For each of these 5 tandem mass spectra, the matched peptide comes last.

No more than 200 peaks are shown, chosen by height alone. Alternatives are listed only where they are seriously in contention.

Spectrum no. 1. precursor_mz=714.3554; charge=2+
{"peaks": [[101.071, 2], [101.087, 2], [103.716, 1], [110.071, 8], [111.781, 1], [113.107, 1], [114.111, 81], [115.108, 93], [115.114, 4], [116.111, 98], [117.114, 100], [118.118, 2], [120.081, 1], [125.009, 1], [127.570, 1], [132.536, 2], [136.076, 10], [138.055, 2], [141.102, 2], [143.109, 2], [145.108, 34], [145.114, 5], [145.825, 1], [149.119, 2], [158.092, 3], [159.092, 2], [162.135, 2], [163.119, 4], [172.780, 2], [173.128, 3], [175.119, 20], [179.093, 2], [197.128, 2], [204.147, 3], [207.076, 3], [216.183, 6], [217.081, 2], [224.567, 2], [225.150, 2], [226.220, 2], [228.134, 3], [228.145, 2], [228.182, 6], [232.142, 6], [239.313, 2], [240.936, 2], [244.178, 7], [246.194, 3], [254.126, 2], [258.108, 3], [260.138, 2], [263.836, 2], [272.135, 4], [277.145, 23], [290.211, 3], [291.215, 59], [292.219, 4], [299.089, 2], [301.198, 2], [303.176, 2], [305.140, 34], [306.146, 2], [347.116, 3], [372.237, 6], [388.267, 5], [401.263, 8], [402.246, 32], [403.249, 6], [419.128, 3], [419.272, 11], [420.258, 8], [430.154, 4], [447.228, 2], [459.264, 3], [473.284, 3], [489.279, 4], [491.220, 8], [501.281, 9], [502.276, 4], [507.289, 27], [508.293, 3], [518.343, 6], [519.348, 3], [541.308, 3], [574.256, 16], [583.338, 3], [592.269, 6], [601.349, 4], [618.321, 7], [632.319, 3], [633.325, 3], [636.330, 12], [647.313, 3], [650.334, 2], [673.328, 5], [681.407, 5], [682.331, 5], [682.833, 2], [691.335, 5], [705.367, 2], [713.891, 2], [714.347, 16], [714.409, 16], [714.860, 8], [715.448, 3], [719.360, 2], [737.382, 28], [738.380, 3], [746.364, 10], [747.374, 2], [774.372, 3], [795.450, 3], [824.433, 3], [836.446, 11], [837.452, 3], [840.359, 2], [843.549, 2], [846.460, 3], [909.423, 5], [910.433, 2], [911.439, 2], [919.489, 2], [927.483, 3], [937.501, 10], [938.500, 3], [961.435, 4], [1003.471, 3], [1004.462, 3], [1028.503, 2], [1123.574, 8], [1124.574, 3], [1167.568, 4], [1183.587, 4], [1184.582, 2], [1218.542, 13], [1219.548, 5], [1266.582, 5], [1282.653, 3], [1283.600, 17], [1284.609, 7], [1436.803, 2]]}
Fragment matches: 117.114: reporter ion; 116.111: reporter ion; 115.108: reporter ion; 114.111: reporter ion; 291.215: y1; 145.108: whole tag; 305.140: b1; 402.246: y2-H2O; 737.382: y5; 507.289: y3; 277.145: a1; 574.256: b3-H2O; 636.330: y4; 836.446: y6; 937.501: y7; 1123.574: y8; 420.258: y2; 491.220: b2; 618.321: y4-H2O; 592.269: b3; 403.249: y2-H2O isotope; 673.328: b4-H2O; 691.335: b4; 115.114: reporter ion; 292.219: y1 isotope; 489.279: y3-H2O; 774.372: b5-H2O; 837.452: y6 isotope; 1124.574: y8 isotope; 508.293: y3 isotope; 738.380: y5 isotope; 938.500: y7 isotope; 118.118: reporter ion isotope; 919.489: y7-H2O; 159.092: immonium W; 217.081: int(ES); 306.146: b1 isotope
Rank 1: (itraq4)-C(cam)WTVTESEK(itraq4)
How sure: 0.99
Modified residues: an iTRAQ 4-plex tag on the N-terminus, carbamidomethylation on C1 and an iTRAQ 4-plex tag on K9; Molecular formula: C56[13C]6H98N14[15N]2O20S; Backbone bonds with an ion: 8 of 8; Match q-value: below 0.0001; Protein: Cell cycle progression protein 1 (Ccpg1, Q640L3); Stretches of unproven order: none

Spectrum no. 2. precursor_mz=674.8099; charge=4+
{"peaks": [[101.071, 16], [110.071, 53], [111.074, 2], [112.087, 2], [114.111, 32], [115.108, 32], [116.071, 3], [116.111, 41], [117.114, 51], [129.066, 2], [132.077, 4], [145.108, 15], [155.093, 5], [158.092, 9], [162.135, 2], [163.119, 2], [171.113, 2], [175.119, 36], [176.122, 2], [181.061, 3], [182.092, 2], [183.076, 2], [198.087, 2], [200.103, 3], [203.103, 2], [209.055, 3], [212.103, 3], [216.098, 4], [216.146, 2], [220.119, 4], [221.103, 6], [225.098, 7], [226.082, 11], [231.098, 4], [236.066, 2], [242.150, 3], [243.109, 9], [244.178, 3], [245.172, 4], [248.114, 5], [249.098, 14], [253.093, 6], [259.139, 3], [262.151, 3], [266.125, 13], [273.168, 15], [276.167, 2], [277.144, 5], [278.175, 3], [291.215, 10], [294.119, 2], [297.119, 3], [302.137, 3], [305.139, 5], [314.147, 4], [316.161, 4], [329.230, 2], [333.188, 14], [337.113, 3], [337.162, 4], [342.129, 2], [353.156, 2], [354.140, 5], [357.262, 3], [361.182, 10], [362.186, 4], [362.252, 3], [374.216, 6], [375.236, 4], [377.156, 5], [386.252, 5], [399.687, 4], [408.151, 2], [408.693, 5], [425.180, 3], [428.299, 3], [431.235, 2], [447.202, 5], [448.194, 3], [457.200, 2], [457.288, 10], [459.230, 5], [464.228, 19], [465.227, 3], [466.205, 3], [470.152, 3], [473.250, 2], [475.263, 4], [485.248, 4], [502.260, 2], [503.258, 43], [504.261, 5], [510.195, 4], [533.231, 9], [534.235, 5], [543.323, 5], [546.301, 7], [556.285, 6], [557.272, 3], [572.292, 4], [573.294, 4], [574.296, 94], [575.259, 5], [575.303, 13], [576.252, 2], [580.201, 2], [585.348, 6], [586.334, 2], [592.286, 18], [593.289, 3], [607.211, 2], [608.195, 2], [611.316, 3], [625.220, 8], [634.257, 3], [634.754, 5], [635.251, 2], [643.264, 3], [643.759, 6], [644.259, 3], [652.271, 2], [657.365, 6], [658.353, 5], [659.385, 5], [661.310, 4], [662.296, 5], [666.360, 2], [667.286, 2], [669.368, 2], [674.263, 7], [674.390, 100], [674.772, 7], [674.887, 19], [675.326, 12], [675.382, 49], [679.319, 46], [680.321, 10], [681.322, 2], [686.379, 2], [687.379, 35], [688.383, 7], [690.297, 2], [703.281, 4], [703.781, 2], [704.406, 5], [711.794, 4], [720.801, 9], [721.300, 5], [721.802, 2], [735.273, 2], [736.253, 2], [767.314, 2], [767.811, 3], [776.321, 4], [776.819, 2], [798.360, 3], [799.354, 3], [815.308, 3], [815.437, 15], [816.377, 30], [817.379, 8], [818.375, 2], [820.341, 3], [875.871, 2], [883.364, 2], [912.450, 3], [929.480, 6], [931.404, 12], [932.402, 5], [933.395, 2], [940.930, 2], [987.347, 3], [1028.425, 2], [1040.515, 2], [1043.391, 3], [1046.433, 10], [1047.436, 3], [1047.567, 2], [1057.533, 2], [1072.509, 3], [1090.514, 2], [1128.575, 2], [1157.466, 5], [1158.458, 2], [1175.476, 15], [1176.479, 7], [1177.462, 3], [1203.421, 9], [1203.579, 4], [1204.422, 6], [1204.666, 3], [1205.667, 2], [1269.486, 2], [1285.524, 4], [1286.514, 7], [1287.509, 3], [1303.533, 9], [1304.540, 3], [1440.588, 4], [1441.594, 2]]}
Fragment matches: 574.296: b4; 110.071: immonium H; 117.114: reporter ion; 679.319: y6; 503.258: b3; 116.111: reporter ion; 175.119: y1; 687.379: b5; 114.111: reporter ion; 115.108: reporter ion; 816.377: y7; 464.228: y4; 592.286: y5; 101.071: immonium Q; 145.108: whole tag; 1175.476: y10; 815.437: b6; 273.168: b1; 333.188: y3; 575.303: b4 isotope; 266.125: int(QH); 931.404: y8; 680.321: y6 isotope; 1046.433: y9; 158.092: y1-NH3; 720.801: y12++; 243.109: int(QN); 1303.533: y11; 817.379: y7 isotope; 225.098: int(HS); 688.383: b5 isotope; 546.301: a4; 1286.514: y11-NH3; 1176.479: y10 isotope; 253.093: int(DH); 374.216: b2; 643.759: y11-NH3++; 929.480: b7; 556.285: b4-H2O; 504.261: b3 isotope; 932.402: y8 isotope; 659.385: a5; 721.300: y12++ isotope; 662.296: y6-NH3; 575.259: y5-NH3; 408.693: y7++; 447.202: y4-NH3; 1157.466: y10-H2O; 661.310: y6-H2O; 475.263: a3; 485.248: b3-H2O; 245.172: a1; 316.161: y3-NH3; 314.147: int(NQA); 1440.588: y12; 399.687: y7-H2O++; 776.321: y13-NH3++; 231.098: int(TE); 711.794: y12-H2O++; 510.195: int(HQED); 337.162: int(AQH); 1285.524: y11-H2O; 216.098: int(SQ); 466.205: y8++; 644.259: y11-NH3++ isotope; 1047.436: y9 isotope; 643.264: y11-H2O++; 557.272: b4-NH3; 798.360: y7-H2O; 465.227: y4 isotope; 820.341: y14++; 593.289: y5 isotope; 242.150: int(LQ); 1287.509: y11-NH3 isotope; 1304.540: y11 isotope; 259.139: y2-NH3; 302.137: int(TEA); 200.103: int(QA); 912.450: b7-NH3; 112.087: immonium R-NH3; 1057.533: b8; 457.200: y8-H2O++; 721.802: y12++ 2nd isotope; 276.167: y2; 681.322: y6 2nd isotope; 669.368: b5-H2O; 776.819: y13-NH3++ isotope; 176.122: y1 isotope; 198.087: int(SQ-H2O); 1040.515: b8-NH3; 875.871: y15-NH3++; 818.375: y7 2nd isotope; 1441.594: y12 isotope; 652.271: y11++; 1128.575: b9; 1028.425: y9-H2O; 111.074: immonium H isotope; 940.930: b15++; 353.156: int(HSQ); 203.103: int(TE-CO)
Rank 1: (itraq4)-QTEALQNQAQHQEDDHSQMGTR
How sure: 0.99
Modified residues: an iTRAQ 4-plex tag on the N-terminus; Molecular formula: C104[13C]3H170N37[15N]O42S; Backbone bonds with an ion: 21 of 21; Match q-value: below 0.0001; Protein: Isoform 2 of Pyridoxal-dependent decarboxylase domain-containing protein 1 (Pdxdc1, Q99K01-2); Stretches of unproven order: none

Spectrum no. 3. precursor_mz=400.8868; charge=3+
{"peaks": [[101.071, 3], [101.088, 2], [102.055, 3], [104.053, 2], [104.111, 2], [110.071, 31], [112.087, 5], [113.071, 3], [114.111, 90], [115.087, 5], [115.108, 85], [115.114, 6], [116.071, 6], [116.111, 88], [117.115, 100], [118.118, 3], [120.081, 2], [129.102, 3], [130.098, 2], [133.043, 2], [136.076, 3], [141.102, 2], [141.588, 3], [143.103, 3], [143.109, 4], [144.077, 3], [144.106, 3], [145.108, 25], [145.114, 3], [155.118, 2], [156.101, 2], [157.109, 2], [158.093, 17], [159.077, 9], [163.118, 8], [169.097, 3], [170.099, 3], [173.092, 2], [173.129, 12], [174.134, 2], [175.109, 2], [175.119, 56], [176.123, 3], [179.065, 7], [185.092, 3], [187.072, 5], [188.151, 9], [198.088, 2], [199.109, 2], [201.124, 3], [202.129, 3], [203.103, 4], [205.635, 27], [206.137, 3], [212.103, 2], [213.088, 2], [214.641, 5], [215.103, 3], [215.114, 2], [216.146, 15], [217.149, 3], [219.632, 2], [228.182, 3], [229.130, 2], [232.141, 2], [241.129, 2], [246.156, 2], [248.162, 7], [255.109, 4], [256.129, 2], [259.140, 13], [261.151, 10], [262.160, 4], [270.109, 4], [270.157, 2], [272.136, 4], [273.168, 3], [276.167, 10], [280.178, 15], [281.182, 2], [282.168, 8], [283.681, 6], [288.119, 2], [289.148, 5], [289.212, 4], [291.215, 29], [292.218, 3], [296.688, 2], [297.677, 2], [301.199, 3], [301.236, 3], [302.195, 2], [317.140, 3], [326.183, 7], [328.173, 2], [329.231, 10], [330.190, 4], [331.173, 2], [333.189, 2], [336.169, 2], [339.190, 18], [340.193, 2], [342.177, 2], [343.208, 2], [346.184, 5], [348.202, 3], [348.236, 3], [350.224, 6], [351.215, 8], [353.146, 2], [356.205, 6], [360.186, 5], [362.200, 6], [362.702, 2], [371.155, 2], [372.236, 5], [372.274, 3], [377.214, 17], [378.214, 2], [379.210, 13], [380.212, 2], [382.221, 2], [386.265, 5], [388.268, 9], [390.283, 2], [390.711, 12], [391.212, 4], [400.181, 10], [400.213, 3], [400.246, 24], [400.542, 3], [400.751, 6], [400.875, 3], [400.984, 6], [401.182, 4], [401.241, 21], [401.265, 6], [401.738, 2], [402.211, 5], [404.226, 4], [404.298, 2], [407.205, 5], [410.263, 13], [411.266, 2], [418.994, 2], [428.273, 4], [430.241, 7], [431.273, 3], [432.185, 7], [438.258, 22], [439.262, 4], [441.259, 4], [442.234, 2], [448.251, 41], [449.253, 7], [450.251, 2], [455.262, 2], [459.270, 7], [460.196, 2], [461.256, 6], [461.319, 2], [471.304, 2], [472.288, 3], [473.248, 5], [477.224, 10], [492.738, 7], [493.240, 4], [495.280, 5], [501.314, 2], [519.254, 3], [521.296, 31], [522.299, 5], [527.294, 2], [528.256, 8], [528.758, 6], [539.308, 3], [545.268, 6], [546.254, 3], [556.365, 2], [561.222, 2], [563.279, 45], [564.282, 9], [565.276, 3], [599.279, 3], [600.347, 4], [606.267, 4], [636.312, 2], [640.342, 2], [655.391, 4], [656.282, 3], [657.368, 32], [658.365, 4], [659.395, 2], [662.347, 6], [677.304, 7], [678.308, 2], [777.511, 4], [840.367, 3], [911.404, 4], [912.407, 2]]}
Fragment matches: 117.115: reporter ion; 114.111: reporter ion; 116.111: reporter ion; 115.108: reporter ion; 175.119: y1; 563.279: y5; 448.251: y4; 521.296: b4-H2O; 110.071: immonium H; 145.108: whole tag; 438.258: b3; 339.190: b2; 158.093: y1-NH3; 377.214: y3; 410.263: a3; 259.140: y2-NH3; 173.129: int(VT-CO); 261.151: b4-H2O++; 276.167: y2; 159.077: int(DA-CO); 564.282: y5 isotope; 282.168: b1; 430.241: y4-H2O; 449.253: y4 isotope; 545.268: y5-H2O; 115.114: reporter ion; 662.347: y6; 522.299: b4-H2O isotope; 360.186: y3-NH3; 187.072: int(DA); 112.087: immonium R-NH3; 270.109: int(DAT-H2O); 439.262: b3 isotope; 203.103: int(TT); 185.092: int(TT-H2O); 141.588: b1++; 118.118: reporter ion isotope; 176.123: y1 isotope; 546.254: y5-NH3; 539.308: b4; 215.103: int(VD); 201.124: int(VT); 173.092: int(AT); 270.157: b4++; 174.134: int(VT-CO) isotope; 288.119: int(DAT); 411.266: a3 isotope; 175.109: int(TT-CO); 219.632: b3++; 340.193: b2 isotope; 157.109: y1-H2O; 378.214: y3 isotope
Rank 1: (itraq4)-HGVTVDATTR
How sure: 0.99
Modified residues: an iTRAQ 4-plex tag on the N-terminus; Molecular formula: C47[13C]3H85N16[15N]O17; Backbone bonds with an ion: 9 of 9; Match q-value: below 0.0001; Protein: Ankyrin-1 (Ank1, Q02357); Stretches of unproven order: none

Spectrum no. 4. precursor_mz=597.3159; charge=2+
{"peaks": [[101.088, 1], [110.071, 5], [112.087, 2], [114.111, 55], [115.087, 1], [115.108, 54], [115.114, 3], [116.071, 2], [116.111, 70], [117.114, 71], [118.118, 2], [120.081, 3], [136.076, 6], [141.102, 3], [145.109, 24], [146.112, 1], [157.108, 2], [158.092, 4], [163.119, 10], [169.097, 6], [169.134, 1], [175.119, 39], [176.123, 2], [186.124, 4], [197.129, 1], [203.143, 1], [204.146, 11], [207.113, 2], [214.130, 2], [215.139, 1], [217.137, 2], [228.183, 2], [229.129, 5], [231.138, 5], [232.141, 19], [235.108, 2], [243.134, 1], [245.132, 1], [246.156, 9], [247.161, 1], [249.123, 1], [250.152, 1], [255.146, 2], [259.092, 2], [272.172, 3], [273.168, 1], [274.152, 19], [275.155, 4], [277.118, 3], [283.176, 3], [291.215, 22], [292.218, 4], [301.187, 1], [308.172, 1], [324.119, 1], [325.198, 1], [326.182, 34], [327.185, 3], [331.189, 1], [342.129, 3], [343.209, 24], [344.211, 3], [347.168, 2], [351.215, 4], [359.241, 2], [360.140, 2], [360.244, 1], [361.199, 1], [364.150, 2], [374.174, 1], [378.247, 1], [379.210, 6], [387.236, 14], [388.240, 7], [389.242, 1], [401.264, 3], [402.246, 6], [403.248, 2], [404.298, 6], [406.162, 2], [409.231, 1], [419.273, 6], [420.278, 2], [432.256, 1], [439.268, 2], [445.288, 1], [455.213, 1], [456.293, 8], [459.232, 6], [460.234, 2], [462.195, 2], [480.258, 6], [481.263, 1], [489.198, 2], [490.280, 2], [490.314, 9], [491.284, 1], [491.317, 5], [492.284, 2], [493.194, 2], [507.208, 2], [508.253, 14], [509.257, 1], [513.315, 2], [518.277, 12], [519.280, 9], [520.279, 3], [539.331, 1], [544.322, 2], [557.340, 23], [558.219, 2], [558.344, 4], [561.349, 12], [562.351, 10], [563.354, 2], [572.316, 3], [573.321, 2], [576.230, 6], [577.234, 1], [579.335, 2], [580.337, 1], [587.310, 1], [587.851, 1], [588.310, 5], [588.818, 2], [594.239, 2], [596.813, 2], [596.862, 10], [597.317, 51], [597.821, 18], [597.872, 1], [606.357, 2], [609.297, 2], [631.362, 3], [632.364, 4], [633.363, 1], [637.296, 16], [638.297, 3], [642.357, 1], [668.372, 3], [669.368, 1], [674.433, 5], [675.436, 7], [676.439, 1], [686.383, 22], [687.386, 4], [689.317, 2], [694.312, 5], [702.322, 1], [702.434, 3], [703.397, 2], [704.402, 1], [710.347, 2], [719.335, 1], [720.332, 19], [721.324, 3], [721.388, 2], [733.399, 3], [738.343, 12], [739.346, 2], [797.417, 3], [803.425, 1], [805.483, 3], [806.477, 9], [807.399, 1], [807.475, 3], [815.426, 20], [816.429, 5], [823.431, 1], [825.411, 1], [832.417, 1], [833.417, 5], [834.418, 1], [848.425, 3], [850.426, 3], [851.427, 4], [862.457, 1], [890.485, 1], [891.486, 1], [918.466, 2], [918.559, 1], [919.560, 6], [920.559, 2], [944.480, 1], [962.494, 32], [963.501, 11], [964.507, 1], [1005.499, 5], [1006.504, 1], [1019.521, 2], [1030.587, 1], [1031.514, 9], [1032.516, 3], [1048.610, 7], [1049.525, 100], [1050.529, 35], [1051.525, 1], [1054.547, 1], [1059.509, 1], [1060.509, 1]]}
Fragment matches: 117.114: reporter ion; 116.111: reporter ion; 114.111: reporter ion; 115.108: reporter ion; 597.317: precursor++; 175.119: y1; 326.182: y3-NH3; 962.494: y8; 343.209: y3; 145.109: whole tag; 557.340: y5; 686.383: y6; 815.426: y7; 232.141: b1; 720.332: b5-H2O; 597.821: precursor++ isotope; 637.296: b4; 508.253: b3; 738.343: b5; 204.146: a1; 963.501: y8 isotope; 246.156: y2; 456.293: y4; 169.097: int(PA); 480.258: a3; 379.210: b2; 833.417: b6-H2O; 588.310: precursor-H2O++; 816.429: y7 isotope; 229.129: y2-NH3; 158.092: y1-NH3; 351.215: a2; 687.386: y6 isotope; 558.344: y5 isotope; 851.427: b6; 797.417: y7-H2O; 668.372: y6-H2O; 115.114: reporter ion; 342.129: int(EET-H2O); 141.102: int(PA-CO); 277.118: int(FE); 638.297: b4 isotope; 344.211: y3 isotope; 120.081: immonium F; 327.185: y3-NH3 isotope; 360.140: int(EET); 118.118: reporter ion isotope; 739.346: b5 isotope; 609.297: a4; 259.092: int(EE); 176.123: y1 isotope; 507.208: int(FEET); 157.108: y1-H2O; 1019.521: b8; 439.268: y4-NH3; 112.087: immonium R-NH3; 406.162: int(FEE); 710.347: a5; 215.139: int(TI); 823.431: a6; 834.418: b6-H2O isotope; 509.257: b3 isotope; 247.161: y2 isotope; 146.112: whole tag isotope; 539.331: y5-H2O; 325.198: y3-H2O; 361.199: b2-H2O; 197.129: int(TI-H2O); 964.507: y8 2nd isotope; 944.480: y8-H2O; 249.123: int(FE-CO); 481.263: a3 isotope
Rank 1: (itraq4)-SFEETIPAR
How sure: 0.99
Modified residues: an iTRAQ 4-plex tag on the N-terminus; Molecular formula: C50[13C]3H84N13[15N]O17; Backbone bonds with an ion: 8 of 8; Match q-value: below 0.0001; Protein: Dynein axonemal heavy chain 8 (Dnah8, Q91XQ0); Stretches of unproven order: none

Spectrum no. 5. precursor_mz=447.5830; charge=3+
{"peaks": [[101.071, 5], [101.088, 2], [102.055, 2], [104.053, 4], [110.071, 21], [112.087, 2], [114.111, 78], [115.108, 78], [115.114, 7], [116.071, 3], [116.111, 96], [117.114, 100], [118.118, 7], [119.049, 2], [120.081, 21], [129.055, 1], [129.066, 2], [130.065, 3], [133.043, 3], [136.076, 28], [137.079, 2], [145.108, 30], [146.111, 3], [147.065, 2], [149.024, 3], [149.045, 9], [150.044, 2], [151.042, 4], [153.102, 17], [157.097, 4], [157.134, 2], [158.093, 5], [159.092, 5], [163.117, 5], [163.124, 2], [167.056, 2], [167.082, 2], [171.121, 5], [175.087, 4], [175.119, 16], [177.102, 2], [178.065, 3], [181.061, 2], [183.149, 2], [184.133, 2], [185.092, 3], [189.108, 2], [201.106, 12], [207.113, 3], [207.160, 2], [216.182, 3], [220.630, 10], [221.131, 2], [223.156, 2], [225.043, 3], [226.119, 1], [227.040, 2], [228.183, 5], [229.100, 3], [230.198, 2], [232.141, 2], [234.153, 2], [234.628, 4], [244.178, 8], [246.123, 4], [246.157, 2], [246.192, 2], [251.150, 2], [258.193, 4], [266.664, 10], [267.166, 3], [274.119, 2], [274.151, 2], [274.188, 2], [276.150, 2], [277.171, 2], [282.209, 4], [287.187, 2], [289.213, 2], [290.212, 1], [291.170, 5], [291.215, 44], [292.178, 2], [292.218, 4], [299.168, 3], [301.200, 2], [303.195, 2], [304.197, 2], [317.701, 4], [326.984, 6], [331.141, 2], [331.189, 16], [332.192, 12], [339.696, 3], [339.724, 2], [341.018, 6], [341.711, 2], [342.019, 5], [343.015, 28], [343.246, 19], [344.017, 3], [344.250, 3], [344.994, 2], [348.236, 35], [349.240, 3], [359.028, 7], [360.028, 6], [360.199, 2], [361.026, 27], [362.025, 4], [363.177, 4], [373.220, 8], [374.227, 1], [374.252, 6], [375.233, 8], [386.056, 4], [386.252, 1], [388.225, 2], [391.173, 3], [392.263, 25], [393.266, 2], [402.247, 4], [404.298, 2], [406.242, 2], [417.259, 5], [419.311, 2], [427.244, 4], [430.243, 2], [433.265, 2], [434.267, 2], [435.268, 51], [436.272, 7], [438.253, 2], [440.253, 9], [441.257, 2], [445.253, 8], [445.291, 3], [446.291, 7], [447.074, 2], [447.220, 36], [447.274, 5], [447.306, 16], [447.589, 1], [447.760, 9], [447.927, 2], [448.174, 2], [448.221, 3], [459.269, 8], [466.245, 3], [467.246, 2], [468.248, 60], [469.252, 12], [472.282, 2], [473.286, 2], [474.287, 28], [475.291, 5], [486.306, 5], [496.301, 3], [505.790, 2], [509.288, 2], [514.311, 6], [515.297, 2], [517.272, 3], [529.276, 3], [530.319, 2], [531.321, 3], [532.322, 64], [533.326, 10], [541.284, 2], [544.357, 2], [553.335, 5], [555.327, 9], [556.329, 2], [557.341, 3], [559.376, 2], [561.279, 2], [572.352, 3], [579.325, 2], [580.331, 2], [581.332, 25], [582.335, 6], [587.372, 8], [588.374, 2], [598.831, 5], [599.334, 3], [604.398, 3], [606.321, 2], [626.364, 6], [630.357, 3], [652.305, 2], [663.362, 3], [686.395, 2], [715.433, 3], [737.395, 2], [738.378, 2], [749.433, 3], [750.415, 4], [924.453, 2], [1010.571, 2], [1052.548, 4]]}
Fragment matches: 117.114: reporter ion; 116.111: reporter ion; 114.111: reporter ion; 115.108: reporter ion; 532.322: y4; 468.248: b2; 435.268: y3; 291.215: y1; 348.236: y2; 145.108: whole tag; 581.332: b3; 110.071: immonium H; 331.189: b1; 201.106: int(PM-CO); 469.252: b2 isotope; 266.664: y4++; 533.326: y4 isotope; 440.253: a2; 115.114: reporter ion; 436.272: y3 isotope; 118.118: reporter ion isotope; 582.335: b3 isotope; 514.311: y4-H2O; 417.259: y3-H2O; 159.092: immonium W; 553.335: a3; 291.170: b3++; 292.218: y1 isotope; 157.097: int(PS-CO); 104.053: immonium M; 234.628: b2++; 349.240: y2 isotope; 267.166: y4++ isotope; 229.100: int(PM); 663.362: y5; 339.696: b4++; 185.092: int(PS); 146.111: whole tag isotope; 274.188: y1-NH3; 251.150: int(HI); 223.156: int(HI-CO); 441.257: a2 isotope; 167.082: int(PS-H2O); 303.195: a1; 515.297: y4-NH3
Rank 1: (itraq4)-WHIPMPSGK(itraq4)
How sure: 0.99
Modified residues: an iTRAQ 4-plex tag on the N-terminus and an iTRAQ 4-plex tag on K9; Molecular formula: C57[13C]6H97N15[15N]2O13S; Backbone bonds with an ion: 8 of 8; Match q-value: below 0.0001; Protein: Transmembrane protein 87A (Tmem87a, Q8BXN9); Stretches of unproven order: none

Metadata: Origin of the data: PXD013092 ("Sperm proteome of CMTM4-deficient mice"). In terms of species, the sample is from Mus musculus. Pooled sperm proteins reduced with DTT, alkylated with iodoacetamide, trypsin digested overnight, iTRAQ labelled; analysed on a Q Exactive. The sample: material: sperm; itraq mix: Cmtm4 knockout and wild type. The protease used was trypsin. Instrument used: Q Exactive.